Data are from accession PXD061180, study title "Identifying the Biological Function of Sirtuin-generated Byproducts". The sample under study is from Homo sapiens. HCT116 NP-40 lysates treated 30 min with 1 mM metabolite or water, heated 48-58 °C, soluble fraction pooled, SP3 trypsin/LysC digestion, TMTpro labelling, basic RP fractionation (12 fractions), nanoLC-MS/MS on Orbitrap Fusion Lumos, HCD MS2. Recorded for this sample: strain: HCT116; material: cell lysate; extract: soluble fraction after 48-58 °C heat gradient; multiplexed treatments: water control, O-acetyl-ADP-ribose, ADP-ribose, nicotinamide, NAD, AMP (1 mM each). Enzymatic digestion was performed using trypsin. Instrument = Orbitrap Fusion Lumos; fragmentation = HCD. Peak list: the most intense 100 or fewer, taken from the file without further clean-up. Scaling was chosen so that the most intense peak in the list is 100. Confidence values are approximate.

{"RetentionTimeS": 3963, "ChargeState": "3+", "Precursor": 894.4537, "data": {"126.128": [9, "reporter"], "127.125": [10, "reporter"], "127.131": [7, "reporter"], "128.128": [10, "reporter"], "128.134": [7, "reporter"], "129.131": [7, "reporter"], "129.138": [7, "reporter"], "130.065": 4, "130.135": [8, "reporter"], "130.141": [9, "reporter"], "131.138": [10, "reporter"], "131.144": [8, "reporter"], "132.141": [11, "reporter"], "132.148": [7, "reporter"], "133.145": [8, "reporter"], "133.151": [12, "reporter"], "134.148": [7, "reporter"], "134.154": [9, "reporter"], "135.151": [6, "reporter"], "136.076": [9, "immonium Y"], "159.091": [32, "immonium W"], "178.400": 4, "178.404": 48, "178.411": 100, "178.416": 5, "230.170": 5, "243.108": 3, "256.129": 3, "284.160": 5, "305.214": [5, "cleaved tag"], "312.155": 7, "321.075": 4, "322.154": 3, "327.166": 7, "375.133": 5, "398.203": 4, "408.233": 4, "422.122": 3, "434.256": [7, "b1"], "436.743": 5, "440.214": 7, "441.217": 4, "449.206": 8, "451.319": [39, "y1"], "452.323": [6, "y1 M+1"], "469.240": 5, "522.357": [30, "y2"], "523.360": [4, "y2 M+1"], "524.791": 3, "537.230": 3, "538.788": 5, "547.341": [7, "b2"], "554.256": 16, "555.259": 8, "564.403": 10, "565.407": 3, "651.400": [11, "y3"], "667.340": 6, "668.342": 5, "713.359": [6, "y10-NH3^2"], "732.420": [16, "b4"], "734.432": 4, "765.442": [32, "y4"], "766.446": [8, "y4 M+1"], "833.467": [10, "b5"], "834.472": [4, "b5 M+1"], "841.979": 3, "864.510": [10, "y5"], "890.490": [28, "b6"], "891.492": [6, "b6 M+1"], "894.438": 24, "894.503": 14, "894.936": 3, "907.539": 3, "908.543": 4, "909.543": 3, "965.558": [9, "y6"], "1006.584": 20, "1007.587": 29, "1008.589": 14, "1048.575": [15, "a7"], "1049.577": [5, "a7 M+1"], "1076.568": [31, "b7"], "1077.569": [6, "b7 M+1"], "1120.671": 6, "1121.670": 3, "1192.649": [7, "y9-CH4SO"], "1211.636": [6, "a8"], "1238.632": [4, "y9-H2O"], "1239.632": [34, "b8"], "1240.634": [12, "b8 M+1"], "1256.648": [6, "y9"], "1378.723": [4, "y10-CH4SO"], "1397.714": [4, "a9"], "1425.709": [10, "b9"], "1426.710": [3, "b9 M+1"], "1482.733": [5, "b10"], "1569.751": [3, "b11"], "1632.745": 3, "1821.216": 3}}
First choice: (+304.21)-ELGQTGWYWGSM(+15.99)TVNEAK(+304.21)
Assignment confidence: almost certain
Chemical formula: C108[13C]14H183N25[15N]4O36S
Theoretical neutral mass: 2680.3452 Da
Bond coverage: 16 of 17
Species: Homo sapiens
Neutral mass: 2680.339 Da